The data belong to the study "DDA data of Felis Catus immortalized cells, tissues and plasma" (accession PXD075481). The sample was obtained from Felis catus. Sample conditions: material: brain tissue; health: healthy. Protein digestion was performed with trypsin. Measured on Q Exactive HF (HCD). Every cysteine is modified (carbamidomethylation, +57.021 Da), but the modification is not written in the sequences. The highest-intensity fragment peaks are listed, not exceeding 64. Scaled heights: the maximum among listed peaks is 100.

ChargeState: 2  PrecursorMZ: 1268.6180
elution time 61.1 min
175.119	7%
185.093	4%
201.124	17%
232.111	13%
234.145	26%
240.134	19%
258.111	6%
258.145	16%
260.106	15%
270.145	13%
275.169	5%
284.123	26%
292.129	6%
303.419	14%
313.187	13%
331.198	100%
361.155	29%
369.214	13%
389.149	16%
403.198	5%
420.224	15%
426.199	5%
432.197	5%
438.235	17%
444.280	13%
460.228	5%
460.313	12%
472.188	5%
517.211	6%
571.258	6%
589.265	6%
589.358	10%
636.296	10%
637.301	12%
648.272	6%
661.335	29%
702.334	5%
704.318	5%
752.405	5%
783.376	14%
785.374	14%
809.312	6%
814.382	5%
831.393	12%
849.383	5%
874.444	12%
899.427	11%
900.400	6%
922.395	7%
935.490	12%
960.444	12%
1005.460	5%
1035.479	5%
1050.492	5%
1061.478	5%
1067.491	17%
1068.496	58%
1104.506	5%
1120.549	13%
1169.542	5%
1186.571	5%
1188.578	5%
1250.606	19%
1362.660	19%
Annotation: y2 +SK at 234.145, y3 +P at 331.198, y4 +I at 444.280, y6 +GC at 661.335, y8 +NV at 874.444, y13 at 1362.660, b2 +TV at 201.124, b3 +C at 361.155, b4 +V at 460.228, b5 +E at 589.265, b7 +KN at 831.393, b8 +E at 960.444, y3-H2O at 313.187, b5-H2O at 571.258, b7-NH3 at 814.382, b12-NH3^2 at 636.296, int(CVE) at 389.149
Interpretation: TVCVEKNETLGGTCLNVGCIPSK (99%)
Elemental formula: C104H178N30O37S3; Precursor error: +3.3 ppm; Intensity explained: 40%; Bond coverage: 12 of 22; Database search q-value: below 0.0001; Protein: Dihydrolipoyl dehydrogenase (DLD, A0ABI7X6D9); Protein's organism: Felis catus; Neutral mass: 2535.221 Da; Order not shown by the fragments: T1-V2, K6-N7, T9-L10, G11-L15, N16-V17, G18-C19, S22-K23